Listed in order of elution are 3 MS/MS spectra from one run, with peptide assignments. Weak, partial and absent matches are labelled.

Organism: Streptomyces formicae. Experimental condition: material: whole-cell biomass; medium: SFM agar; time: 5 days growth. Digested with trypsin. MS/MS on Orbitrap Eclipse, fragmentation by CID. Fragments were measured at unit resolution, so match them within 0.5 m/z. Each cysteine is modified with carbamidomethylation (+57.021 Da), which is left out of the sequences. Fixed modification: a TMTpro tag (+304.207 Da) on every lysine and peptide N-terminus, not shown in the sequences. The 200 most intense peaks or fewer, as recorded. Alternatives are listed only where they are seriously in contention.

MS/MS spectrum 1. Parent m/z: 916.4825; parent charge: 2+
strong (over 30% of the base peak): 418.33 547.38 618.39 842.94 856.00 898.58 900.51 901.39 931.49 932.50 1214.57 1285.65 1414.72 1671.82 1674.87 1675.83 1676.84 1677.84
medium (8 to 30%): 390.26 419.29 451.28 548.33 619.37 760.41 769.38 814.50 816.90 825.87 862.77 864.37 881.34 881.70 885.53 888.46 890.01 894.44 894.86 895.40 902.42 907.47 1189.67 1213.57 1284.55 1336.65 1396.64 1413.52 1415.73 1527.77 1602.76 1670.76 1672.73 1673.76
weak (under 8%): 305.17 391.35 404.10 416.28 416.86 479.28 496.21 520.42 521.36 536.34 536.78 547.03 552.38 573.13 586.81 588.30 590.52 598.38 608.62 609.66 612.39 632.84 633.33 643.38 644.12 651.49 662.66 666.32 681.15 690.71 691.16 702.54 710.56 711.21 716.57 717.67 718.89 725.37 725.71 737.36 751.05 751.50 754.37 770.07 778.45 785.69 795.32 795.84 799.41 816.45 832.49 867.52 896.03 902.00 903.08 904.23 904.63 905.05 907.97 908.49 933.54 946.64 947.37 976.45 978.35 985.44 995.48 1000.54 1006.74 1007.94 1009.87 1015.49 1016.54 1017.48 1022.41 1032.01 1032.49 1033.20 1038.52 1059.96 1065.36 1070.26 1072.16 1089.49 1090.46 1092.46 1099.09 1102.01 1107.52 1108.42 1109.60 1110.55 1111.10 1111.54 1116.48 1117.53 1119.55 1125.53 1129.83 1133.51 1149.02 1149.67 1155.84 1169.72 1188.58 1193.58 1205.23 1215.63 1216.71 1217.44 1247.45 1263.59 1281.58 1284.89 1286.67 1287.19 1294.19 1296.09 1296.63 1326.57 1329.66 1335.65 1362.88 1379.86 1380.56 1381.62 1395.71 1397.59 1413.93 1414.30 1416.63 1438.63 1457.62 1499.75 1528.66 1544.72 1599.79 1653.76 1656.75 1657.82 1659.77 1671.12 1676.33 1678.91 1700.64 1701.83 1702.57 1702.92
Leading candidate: IEAPTDTGVFYGTR at M+1, probability 0.99
Modifications: only the fixed ones
Formula: C76[13C]7H128N18[15N]2O26
Bonds covered: 9 of 13
Organism: Streptomyces formicae
Peaks accounted for: 496.21 y(4) | 643.38 y(5) | 799.41 y(7) | 900.51 y(8) | 1015.49 y(9) | 1116.48 y(10) | 1213.57 y(11) | 1284.55 y(12) | 418.33 b(1) | 547.38 b(2) | 618.39 b(3) | 816.45 b(5) | 931.49 b(6) | 1032.49 b(7) | 1188.58 b(9) | 1335.65 b(10) | 479.28 y(4)-17 | 725.37 y(6)-17 | 1395.71 y(13)-18 | 1396.64 y(13)-17 | 390.26 a(1) | 1527.77 a(12) | 419.29 b(1) iso1 | 619.37 b(3) iso1 | 1397.59 y(13)-17 iso1

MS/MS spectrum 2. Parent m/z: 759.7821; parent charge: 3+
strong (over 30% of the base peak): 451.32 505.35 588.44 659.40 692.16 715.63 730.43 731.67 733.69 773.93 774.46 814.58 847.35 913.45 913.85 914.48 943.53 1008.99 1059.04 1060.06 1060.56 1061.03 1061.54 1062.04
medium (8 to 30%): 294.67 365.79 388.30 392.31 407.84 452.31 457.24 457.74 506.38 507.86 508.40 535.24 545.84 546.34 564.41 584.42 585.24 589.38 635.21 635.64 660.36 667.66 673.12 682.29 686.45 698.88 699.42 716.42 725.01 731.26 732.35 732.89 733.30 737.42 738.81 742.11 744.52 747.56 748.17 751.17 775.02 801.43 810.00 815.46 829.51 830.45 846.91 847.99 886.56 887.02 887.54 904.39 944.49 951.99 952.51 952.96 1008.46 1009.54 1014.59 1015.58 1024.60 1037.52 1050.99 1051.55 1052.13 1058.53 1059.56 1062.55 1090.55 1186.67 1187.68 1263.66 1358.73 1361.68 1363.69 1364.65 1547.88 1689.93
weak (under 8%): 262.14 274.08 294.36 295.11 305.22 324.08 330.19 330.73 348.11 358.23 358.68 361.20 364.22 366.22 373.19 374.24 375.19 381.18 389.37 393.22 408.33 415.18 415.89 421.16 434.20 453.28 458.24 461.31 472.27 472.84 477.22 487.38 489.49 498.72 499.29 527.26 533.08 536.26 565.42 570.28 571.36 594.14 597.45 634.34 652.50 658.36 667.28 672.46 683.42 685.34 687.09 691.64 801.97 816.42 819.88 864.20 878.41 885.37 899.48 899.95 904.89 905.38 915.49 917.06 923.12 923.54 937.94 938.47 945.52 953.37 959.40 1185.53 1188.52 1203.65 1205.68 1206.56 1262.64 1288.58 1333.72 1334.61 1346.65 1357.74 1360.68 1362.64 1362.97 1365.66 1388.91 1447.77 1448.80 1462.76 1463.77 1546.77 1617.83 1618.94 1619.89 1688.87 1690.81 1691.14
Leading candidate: SLPLVVTGDFNVAAHK at M+1, probability 0.75; alternatively SLPLVVTGDFN[Deamidated]VAAHK, probability 0.25
The 1 Da shift has two readings: isotope or deamidation.
Organism: Streptomyces formicae
Peaks accounted for, assuming the first: 451.32 y(1) | 588.44 y(2) | 294.67 y(2)^2+ | 659.40 y(3) | 730.43 y(4) | 365.79 y(4)^2+ | 829.51 y(5) | 943.53 y(6) | 1090.55 y(7) | 545.84 y(7)^2+ | 1205.68 y(8) | 1262.64 y(9) | 1363.69 y(10) | 682.29 y(10)^2+ | 1462.76 y(11) | 886.56 y(14)^2+ | 392.31 b(1) | 505.35 b(2) | 814.58 b(5) | 1014.59 b(7) | 1186.67 b(9) | 1333.72 b(10) | 667.66 b(10)^2+ | 1447.77 b(11) | 773.93 b(12)^2+ | 1617.83 b(13) | 1688.87 b(14) | 913.85 b(15)^2+ | 584.42 b(3)-18 | 364.22 a(1) | 715.63 b(4) or b(11)-18^2+ | 393.22 b(1) iso1 | 452.31 y(1) iso1 | 506.38 b(2) iso1 | 589.38 y(2) iso1 | 660.36 y(3) iso1 | 731.26 y(4) iso1 | 815.46 b(5) iso1 | 944.49 y(6) iso1 | 1334.61 b(10) iso1 | 1364.65 y(10) iso1

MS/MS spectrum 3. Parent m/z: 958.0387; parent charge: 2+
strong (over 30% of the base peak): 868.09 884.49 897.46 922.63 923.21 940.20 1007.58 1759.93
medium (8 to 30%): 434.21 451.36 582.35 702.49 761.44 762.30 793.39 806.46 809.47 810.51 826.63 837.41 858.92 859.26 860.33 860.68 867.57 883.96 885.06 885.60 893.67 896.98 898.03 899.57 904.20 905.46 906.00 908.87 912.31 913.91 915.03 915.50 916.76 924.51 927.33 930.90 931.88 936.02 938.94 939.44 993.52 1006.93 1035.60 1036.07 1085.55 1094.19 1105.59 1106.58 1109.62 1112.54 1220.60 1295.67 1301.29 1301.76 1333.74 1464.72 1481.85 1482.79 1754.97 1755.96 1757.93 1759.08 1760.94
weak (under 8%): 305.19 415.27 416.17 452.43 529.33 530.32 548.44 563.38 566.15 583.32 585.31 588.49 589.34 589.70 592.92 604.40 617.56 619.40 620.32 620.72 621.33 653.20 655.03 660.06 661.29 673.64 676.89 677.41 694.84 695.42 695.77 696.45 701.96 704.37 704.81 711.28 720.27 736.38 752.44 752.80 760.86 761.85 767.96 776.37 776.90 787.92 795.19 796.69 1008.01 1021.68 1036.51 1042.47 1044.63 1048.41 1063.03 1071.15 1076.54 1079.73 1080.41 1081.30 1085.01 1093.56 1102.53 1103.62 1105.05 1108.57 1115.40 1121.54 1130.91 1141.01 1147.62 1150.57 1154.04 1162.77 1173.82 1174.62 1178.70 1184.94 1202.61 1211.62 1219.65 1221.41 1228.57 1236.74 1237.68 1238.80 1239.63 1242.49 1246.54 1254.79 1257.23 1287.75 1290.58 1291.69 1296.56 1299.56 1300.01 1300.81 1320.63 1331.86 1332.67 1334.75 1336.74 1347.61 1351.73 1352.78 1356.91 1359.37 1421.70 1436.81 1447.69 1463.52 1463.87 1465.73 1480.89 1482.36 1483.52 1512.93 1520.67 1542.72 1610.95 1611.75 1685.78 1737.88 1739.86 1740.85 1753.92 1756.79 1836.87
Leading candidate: EWGESVLNLMK at M+1, probability 0.60; alternatively EWGESVLN[Deamidated]LMK, probability 0.25
The 1 Da shift has two readings: isotope or deamidation.
Organism: Streptomyces formicae
Peaks accounted for, assuming the first: 451.36 y(1) | 582.35 y(2) | 695.42 y(3) | 809.47 y(4) | 922.63 y(5) | 1021.68 y(6) | 1480.89 y(10) | 434.21 b(1) | 620.32 b(2) | 806.46 b(4) | 1105.59 b(7) | 1332.67 b(9) | 905.46 y(5)-17 | 1220.60 y(8)-17 | 1202.61 b(8)-17 | 452.43 y(1) iso1 | 583.32 y(2) iso1 | 810.51 y(4) iso1 | 1106.58 b(7) iso1 | 1221.41 y(8)-17 iso1